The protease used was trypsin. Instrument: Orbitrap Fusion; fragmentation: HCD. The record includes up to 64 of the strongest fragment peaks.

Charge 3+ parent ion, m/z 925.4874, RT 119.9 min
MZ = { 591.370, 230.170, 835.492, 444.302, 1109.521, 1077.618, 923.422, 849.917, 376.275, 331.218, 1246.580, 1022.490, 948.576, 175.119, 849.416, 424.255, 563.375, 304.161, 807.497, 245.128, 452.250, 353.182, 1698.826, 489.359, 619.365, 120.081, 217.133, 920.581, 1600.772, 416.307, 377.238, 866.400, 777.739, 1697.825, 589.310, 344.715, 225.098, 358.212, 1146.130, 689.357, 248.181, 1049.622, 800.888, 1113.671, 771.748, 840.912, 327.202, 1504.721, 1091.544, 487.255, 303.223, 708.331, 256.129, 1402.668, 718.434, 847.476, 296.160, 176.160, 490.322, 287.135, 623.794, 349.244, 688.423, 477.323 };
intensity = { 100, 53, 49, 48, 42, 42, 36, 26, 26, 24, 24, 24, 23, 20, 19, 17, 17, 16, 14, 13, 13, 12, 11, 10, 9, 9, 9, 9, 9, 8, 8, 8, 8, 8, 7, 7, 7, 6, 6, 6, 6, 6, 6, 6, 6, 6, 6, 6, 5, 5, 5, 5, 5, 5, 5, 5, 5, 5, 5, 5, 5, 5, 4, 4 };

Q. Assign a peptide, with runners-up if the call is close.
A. [TMT6plex]-TLFPFLEPPTGVHSVGGTFGAEER (confidence 99%)

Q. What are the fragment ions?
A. y1 (175.119); y2 (304.161); y6 (708.331); y8 (866.400); y9 (923.422); y10 (1022.490); y11 (1109.521); y12 (1246.580); y12²⁺ (623.794); y14 (1402.668); y16 (1600.772); y16²⁺ (800.888); y17 (1697.825); y17²⁺ (849.416); b1 (331.218); b2 (444.302); b3 (591.370); b4 (688.423); b5 (835.492); b6 (948.576); b7 (1077.618); y2-NH3 (287.135); a1 (303.223); a2 (416.307); a3 (563.375); a5 (807.497); a6 (920.581); a7 (1049.622); int FP-CO (217.133); int HS (225.098); int FP (245.128); int PTG (256.129); int PPT (296.160); int PPTG (353.182); int LFP (358.212); int PPTGV (452.250); int PFLE (487.255); int PPTGVH (589.310); imm F (120.081); intact tag (230.170); y17²⁺ iso1 (849.917); y17 iso1 (1698.826)

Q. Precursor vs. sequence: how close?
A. The m/z should be 925.4832 in theory, so the error is +4.5 ppm.